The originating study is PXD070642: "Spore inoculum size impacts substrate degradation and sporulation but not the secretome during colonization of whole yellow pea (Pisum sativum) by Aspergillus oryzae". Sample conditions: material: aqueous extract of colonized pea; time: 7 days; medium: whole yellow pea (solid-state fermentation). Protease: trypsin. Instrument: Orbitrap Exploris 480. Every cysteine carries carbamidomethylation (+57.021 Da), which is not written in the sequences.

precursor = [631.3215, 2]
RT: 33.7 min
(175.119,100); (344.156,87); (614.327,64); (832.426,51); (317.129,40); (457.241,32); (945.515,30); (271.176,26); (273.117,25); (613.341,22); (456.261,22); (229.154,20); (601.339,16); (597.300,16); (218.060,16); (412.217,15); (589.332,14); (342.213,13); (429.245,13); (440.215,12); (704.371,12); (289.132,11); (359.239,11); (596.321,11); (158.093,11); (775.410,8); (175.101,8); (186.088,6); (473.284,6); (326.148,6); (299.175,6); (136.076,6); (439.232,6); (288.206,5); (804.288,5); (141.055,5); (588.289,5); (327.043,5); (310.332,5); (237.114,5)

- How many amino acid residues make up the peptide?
  Its length is 13 residues.

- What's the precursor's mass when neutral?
  1260.628 Da; that is (m/z − 1.00728) times 2.

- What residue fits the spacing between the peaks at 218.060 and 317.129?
  Observed 99.069, residue mass 99.068, matched to valine (V).

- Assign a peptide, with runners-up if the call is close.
  * CGVLGATGSVGQR (99%)

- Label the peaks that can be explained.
  y1 = 175.12, y9 = 832.43, b3 = 317.13, y10 = 945.52, b2 = 218.06, y7 = 704.37, a3 = 289.13, y1-NH3 = 158.09, y8 = 775.41

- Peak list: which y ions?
  y1, y7, y8, y9 and y10.

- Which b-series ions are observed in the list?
  b2 and b3.

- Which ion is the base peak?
  mz=175.119; ion=y1; description=the last residue (R), charge 1+

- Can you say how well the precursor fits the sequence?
  The error is +3.2 ppm relative to the theoretical m/z of 631.3195.